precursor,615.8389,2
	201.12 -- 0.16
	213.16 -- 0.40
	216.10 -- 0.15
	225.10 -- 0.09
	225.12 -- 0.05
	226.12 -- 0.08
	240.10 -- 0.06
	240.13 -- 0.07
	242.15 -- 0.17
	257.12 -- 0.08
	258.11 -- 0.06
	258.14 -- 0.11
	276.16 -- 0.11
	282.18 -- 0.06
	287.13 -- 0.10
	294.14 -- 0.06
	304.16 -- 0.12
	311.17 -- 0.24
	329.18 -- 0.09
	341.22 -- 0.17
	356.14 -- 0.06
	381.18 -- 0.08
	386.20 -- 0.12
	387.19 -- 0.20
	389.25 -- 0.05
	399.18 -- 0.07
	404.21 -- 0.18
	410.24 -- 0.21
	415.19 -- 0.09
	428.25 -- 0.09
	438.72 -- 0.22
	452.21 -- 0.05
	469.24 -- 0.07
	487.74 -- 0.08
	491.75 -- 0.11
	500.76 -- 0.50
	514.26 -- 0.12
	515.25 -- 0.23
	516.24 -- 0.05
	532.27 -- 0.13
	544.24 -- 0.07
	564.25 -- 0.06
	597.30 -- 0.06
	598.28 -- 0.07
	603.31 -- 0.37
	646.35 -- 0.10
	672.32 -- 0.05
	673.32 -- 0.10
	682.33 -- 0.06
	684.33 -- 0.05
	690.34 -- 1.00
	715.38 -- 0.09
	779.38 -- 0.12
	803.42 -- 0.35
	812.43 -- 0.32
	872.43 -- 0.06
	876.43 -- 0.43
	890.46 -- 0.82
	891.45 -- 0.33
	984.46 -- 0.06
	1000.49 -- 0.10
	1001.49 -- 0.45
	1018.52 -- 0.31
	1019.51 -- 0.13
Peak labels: 276.16 [y2+], 404.21 [y3+], 532.27 [y4+], 603.31 [y5+], 690.34 [y6+], 803.42 [y7+], 890.46 [y8+], 1018.52 [y9+], 213.16 [b2+], 341.22 [b3+], 428.25 [b4+], 258.14 [y2-H2O+], 386.20 [y3-H2O+], 387.19 [y3-NH3+], 514.26 [y4-H2O+], 515.25 [y4-NH3+], 672.32 [y6-H2O+], 673.32 [y6-NH3+], 1000.49 [y9-H2O+], 1001.49 [y9-NH3+], 500.76 [y9-H2O++], 410.24 [b4-H2O+], 216.10 [int(QS)], 240.10 [int(QE-H2O)], 242.15 [int(IQ)], 258.11 [int(QE)], 311.17 [int(IQS-H2O)], 329.18 [int(IQS)]
Hits:
* VIQSISAQQEK - 0.99
Monoisotopic mass: 1229.6616 Da; Precursor error: +1.4 ppm; Explained intensity: 64%; Backbone bonds with an ion: 8 of 10; Termini: one end was not made by the enzyme; Order taken from the database: V1-I2, E10-K11

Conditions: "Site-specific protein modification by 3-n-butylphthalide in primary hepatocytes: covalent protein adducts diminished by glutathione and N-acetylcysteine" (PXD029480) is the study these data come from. The analysed material came from Rattus norvegicus. Digestion: trypsin. Acquisition was done on Q Exactive HF-X.